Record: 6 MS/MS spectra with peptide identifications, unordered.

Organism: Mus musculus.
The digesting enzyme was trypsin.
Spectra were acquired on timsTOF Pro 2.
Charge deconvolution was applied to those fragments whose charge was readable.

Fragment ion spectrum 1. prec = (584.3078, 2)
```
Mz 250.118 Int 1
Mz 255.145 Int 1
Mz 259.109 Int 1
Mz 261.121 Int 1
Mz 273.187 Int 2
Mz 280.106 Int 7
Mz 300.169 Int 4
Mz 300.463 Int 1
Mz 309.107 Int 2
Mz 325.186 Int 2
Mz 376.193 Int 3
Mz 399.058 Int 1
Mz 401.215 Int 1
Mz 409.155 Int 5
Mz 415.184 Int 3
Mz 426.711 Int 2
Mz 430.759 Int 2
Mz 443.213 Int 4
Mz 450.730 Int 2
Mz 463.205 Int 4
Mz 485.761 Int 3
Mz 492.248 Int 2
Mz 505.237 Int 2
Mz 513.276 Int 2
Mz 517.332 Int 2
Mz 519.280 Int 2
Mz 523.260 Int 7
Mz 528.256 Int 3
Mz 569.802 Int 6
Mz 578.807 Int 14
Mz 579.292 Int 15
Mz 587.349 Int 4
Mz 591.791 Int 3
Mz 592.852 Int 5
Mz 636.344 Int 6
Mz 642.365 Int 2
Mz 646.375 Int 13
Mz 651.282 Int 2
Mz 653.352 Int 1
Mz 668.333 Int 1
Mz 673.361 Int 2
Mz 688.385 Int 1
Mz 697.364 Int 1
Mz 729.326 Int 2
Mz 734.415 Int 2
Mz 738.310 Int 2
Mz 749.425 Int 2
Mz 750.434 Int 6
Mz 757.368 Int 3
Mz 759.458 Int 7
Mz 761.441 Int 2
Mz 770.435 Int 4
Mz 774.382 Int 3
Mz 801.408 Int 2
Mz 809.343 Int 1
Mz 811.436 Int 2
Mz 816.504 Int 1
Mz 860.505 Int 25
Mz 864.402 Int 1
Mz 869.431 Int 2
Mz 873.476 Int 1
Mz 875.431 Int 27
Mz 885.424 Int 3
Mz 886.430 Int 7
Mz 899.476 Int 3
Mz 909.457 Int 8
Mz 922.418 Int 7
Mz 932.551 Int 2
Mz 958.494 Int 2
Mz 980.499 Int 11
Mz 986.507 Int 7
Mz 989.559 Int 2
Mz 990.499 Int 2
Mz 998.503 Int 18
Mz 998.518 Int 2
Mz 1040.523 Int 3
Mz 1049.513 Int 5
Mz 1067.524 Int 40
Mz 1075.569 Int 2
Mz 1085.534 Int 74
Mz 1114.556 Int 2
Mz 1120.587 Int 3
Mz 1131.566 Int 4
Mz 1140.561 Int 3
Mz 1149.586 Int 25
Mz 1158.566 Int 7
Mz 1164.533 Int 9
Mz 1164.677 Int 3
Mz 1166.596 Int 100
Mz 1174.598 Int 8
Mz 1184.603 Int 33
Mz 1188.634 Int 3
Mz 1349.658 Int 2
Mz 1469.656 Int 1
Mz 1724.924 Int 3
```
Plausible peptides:
- C[Carbamidomethyl]FTIESLVAK	probable
Mods: carbamidomethylation on C1
Molecular formula: C52H86N12O16S
Monoisotopic mass: 1166.6005 Da
Bonds covered: 5 of 9
Order taken from the database: C1-F2, L7-K10
Fragment annotation:
409.16 → b3
430.76 → y8++
517.33 → y5
646.38 → y6
651.28 → b5
738.31 → b6
759.46 → y7
860.51 → y8
989.56 → y9-H2O

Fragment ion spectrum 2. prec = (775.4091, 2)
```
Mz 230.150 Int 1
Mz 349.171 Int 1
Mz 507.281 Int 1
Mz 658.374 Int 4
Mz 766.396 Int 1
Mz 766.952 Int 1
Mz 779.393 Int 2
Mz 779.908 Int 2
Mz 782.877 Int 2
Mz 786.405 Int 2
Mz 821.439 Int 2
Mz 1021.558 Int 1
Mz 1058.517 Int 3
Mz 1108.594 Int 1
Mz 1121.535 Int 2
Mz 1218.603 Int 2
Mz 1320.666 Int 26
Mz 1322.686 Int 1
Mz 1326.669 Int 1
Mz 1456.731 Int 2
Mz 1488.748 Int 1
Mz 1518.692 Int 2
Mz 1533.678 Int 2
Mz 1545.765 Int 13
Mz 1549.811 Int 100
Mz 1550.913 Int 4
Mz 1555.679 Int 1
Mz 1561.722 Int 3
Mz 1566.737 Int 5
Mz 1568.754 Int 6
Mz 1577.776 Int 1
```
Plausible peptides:
- TKPDSSIYPLVDSK	probable
Mods: none
Molecular formula: C69H112N16O24
Monoisotopic mass: 1548.8035 Da
Bonds covered: 6 of 13
Order taken from the database: T1-K2, P3-D4, S6-I7, P9-V11, D12-K14
Fragment annotation:
230.15 → b2
349.17 → y3
658.37 → y6
766.40 → precursor-H2O++
821.44 → y7
1021.56 → y9
1108.59 → y10
1320.67 → y12
1549.81 → precursor

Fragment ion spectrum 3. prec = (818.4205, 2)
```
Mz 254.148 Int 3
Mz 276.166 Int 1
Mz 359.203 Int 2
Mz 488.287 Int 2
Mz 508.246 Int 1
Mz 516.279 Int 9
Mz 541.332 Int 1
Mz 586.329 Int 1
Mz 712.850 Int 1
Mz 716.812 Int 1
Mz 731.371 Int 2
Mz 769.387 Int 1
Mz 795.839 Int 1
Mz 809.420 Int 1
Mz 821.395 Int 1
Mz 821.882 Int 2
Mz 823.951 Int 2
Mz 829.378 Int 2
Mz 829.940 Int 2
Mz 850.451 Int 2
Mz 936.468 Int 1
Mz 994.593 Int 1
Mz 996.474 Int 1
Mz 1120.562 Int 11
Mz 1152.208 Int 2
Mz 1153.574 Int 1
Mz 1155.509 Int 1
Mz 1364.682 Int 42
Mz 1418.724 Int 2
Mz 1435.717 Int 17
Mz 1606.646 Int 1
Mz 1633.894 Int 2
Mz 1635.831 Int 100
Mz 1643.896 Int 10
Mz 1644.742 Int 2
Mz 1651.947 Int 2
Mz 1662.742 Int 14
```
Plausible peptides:
- VTAPFPSSPESFITR	probable
Mods: none
Molecular formula: C75H114N18O23
Monoisotopic mass: 1634.8304 Da
Bonds covered: 5 of 14
Order taken from the database: V1-T2, P4-F5, P6-S7, S8-I13, T14-R15
Fragment annotation:
254.15 → b3-H2O
276.17 → y2
488.29 → a5
516.28 → b5
769.39 → b8-H2O
809.42 → precursor-H2O++
936.47 → y8
1120.56 → y10
1364.68 → y12
1435.72 → y13
1635.83 → precursor

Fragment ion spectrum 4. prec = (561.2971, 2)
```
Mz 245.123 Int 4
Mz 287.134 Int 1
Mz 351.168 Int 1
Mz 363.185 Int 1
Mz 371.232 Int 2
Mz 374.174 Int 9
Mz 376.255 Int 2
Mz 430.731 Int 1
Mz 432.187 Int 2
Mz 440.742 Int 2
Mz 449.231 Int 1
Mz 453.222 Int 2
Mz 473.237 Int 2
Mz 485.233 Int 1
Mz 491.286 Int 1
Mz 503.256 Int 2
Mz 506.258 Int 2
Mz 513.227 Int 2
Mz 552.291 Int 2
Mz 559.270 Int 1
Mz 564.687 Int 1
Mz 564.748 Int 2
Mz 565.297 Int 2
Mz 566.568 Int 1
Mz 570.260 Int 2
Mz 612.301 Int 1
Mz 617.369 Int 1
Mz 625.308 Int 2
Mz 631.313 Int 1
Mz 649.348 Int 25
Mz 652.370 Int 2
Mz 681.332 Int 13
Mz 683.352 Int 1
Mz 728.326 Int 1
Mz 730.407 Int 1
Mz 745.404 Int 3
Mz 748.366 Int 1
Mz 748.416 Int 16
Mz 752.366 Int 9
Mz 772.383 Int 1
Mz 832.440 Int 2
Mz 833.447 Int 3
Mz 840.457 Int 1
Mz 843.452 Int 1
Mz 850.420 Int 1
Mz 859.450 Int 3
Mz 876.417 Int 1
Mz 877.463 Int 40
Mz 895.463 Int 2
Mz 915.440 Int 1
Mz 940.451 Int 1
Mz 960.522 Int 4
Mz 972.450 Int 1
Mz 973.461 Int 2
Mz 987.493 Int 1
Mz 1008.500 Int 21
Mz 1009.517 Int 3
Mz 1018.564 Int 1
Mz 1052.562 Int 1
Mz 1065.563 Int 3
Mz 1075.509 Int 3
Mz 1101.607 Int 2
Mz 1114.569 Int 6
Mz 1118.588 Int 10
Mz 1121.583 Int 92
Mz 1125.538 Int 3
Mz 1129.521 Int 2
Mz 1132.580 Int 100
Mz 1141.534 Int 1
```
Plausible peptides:
- LMEVSADKTK	secure
Mods: none
Molecular formula: C47H84N12O17S
Monoisotopic mass: 1120.5798 Da
Bonds covered: 6 of 9
Order taken from the database: S5-A6, K8-K10
Fragment annotation:
374.17 → b3
376.26 → y3
473.24 → b4
491.29 → y4
552.29 → precursor-H2O++
631.31 → b6
649.35 → y6
728.33 → b7-H2O
730.41 → y7-H2O
748.42 → y7
859.45 → y8-H2O
877.46 → y8
1008.50 → y9
1121.58 → precursor

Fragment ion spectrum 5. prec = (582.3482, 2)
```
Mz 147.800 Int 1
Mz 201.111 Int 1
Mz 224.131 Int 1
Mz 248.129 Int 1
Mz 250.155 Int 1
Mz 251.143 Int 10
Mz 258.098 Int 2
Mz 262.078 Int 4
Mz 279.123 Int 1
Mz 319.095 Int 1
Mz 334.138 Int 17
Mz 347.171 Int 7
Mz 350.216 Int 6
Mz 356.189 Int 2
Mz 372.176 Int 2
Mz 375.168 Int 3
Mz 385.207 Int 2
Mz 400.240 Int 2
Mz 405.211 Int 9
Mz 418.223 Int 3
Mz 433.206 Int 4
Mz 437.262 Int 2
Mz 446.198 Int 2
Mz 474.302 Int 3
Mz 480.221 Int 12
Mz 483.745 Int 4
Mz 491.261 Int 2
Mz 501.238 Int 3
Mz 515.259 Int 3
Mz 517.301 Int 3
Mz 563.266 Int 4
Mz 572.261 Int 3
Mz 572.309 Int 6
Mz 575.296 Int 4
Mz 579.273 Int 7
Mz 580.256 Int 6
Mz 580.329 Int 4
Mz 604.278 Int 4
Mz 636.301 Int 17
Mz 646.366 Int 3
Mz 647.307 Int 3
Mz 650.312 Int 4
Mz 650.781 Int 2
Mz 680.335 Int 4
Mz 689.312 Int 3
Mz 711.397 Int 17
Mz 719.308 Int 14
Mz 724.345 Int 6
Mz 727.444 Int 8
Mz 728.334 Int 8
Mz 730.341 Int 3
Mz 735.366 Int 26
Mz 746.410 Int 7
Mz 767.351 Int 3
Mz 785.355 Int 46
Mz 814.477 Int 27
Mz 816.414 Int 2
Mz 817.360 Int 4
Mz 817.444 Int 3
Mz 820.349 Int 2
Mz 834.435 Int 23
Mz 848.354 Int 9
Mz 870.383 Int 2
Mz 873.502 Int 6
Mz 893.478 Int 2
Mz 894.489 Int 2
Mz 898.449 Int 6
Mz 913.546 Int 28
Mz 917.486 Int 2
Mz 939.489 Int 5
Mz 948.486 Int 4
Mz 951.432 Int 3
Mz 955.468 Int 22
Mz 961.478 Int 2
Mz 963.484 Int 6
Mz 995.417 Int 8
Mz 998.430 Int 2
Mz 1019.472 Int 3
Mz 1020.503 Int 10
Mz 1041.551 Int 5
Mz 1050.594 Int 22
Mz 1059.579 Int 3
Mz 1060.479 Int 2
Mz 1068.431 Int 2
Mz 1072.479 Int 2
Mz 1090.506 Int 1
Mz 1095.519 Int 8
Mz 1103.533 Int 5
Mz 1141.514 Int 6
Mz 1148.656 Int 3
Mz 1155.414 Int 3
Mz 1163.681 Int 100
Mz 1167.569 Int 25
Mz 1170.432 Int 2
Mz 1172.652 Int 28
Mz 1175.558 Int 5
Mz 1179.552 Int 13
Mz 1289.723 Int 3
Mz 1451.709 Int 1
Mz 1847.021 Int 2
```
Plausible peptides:
- LHVSPLTQIR	probable
Mods: none
Molecular formula: C52H90N16O14
Monoisotopic mass: 1162.6822 Da
Bonds covered: 5 of 9
Order taken from the database: P5-L6, T7-R10
Fragment annotation:
350.22 → b3
517.30 → y4
727.44 → y6
814.48 → y7
913.55 → y8
1050.59 → y9
1163.68 → precursor

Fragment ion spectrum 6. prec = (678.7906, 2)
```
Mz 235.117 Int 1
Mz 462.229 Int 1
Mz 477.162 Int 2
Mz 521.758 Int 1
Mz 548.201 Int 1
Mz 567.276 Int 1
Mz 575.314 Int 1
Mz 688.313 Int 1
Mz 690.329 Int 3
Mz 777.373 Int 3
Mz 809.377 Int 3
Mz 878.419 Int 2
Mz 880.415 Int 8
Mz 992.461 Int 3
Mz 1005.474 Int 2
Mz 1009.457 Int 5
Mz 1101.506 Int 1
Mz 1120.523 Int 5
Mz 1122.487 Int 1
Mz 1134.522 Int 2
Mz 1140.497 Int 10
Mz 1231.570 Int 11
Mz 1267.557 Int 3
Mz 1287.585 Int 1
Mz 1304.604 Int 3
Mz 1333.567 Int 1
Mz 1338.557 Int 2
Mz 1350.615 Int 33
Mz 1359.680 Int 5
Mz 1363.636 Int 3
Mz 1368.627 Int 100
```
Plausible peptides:
- SEMEAQNQEYK	probable
Mods: none
Molecular formula: C55H85N15O23S
Monoisotopic mass: 1355.5663 Da
Bonds covered: 5 of 10
Order taken from the database: S1-E2, Q6-N7, Q8-K11
Fragment annotation:
477.16 → b4
548.20 → b5
567.28 → y4
809.38 → y6
880.42 → y7
1009.46 → y8
1122.49 → y9-H2O
1140.50 → y9